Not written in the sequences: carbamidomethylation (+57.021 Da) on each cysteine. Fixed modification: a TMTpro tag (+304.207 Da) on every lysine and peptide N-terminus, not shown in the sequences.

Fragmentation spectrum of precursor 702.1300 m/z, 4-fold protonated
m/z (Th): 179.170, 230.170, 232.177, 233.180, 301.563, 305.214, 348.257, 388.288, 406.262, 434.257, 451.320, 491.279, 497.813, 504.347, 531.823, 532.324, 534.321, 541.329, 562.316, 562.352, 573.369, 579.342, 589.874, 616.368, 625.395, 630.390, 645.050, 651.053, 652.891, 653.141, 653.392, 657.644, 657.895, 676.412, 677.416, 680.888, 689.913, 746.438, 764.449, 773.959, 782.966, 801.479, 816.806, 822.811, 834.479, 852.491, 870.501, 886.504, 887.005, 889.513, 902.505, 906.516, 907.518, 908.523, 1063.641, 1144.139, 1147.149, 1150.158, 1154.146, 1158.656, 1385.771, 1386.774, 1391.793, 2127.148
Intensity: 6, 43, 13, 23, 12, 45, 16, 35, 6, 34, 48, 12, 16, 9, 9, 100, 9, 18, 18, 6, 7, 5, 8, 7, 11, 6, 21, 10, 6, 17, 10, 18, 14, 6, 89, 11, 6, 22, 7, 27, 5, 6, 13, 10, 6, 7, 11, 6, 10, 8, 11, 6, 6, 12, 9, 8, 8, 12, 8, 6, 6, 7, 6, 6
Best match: EGAKS[+79.9663]PAEAKS[+79.9663]PEK
Chance of being right: 0.99
PTMs: phosphorylation on S5 and phosphorylation on S11; Formula: C92[13C]28H203N21[15N]8O41P2; Intensity explained: 51%; Backbone bonds with an ion: 6 of 13; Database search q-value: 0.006; Source protein: Neurofilament heavy polypeptide (Nefh, P19246); Position in protein: 779-792; Organism: Mus musculus
Peak labels: b(5)-H3PO4 2+ = 532.324, y(3) = 677.416, y(1) = 451.320, intact tag = 305.214, b(1) = 434.257, y(9)-H3PO4 2+ = 773.959, y(4)-H3PO4 = 746.438, b(3) = 562.316, b(4) 2+ = 497.813, b(2) = 491.279, y(6)-H3PO4 2+ = 625.395, b(8)-H3PO4 2+ = 680.888, b(5)-H3PO4 = 1063.641, AK internal = 504.347, a(3) = 534.321, y(5)-H3PO4 2+ = 589.874, b(7)-H3PO4 2+ = 616.368, y(7)-H3PO4 2+ = 689.913, a(1) = 406.262, PAEAK internal = 801.479, y(2)-H2O = 562.352

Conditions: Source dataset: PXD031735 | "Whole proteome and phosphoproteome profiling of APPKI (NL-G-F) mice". The sample was obtained from Mus musculus. The proteins had been digested by trypsin. The instrument was Q Exactive HF, and the fragmentation method was HCD.